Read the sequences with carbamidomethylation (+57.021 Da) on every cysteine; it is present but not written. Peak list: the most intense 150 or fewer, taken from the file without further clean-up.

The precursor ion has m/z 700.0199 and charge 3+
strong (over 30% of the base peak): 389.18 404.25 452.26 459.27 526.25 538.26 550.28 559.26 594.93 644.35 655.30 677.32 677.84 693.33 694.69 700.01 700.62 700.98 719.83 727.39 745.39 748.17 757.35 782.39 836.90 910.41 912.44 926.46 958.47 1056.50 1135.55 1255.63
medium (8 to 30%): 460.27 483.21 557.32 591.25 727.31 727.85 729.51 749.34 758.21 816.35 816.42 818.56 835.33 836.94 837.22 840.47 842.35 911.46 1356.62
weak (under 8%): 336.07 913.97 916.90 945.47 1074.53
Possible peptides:
1. KAQLDPEELEEATGQGVGAR, probability 0.90
Elemental formula: C87H144N26O34 | Theoretical neutral mass: 2097.0338 Da | Precursor mass error: +1.9 ppm | Explained intensity: 32% | Source protein: WW domain-containing protein (CHLRE_09g408700v5, A0A2K3DFH5) | Location: 146-165 | Organism: Chlamydomonas reinhardtii
Annotated peaks: 459.27 y5 | 644.35 y7 | 745.39 y8 | 816.42 y9 | 945.47 y10 | 1074.53 y11 | 782.39 b7 | 911.46 b8 | 677.32 b12²⁺ | 727.85 b13²⁺ | 727.39 y8-H2O | 1056.50 y11-H2O | 1135.55 b10-H2O | 700.01 parent³⁺ | 727.31 internal PEELEE | 460.27 y5 isotope

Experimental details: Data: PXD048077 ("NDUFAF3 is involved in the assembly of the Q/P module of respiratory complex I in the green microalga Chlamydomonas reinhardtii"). The origin of the sample is Chlamydomonas reinhardtii. Sample details: material: purified mitochondria; extract: immunoprecipitation eluate. The proteins underwent trypsin digestion. The instrument used was Q Exactive.